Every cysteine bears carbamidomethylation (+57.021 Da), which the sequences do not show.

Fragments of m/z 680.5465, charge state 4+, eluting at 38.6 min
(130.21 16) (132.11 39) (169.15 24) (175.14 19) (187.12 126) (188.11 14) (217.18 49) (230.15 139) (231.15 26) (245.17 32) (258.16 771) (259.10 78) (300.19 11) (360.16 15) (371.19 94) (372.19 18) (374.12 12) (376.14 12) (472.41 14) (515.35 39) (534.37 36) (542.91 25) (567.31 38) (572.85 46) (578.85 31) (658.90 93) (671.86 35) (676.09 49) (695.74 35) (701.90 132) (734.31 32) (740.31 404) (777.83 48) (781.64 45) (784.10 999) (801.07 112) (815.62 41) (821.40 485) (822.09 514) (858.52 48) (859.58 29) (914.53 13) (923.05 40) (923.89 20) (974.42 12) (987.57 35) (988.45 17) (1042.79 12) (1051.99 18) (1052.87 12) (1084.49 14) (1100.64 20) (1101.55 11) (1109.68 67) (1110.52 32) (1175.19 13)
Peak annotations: 515.35 y4, 578.85 y11++, 801.07 y15++, 534.37 y15+++, 858.52 y16++, 572.85 y16+++, 923.05 y17++, 987.57 y18++, 658.90 y18+++, 701.90 y19+++, 1109.68 y20++, 740.31 y20+++, 784.10 y21+++, 821.40 y22+++, 258.16 b2, 371.19 b3, 230.15 a2, 676.09 precursor-H2O++++, 372.19 b3 isotope
Best match: AWIMDEEEDGEEEGAGGRQDPSRR
Conf.: 99%
Precursor mass error: -0.3 ppm | Backbone bonds with an ion: 10 of 23 | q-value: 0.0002 | Organism: Mus musculus | Order not shown by the fragments: A1-W2, G10-E13, G14-D20, P21-R24

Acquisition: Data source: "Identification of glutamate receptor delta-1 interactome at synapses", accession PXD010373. The material is from Mus musculus. The study maps proteins that bind the glutamate receptor delta-1 (GluD1) at developing synapses, to explain how it organises inhibitory synapses. GluD1 was immunoprecipitated from synaptic membrane fractions of postnatal day 15 mouse brains in three independent replicates, each compared with a control pull-down using total rabbit IgG. The sample: strain: Swiss; material: brain synaptic membrane fraction; time: postnatal day 15; extract: immunoprecipitation, on-bead tryptic digest. Digest: trypsin. Spectra were recorded on Orbitrap Fusion Lumos using HCD fragmentation. Fragment tolerance: 0.5 m/z.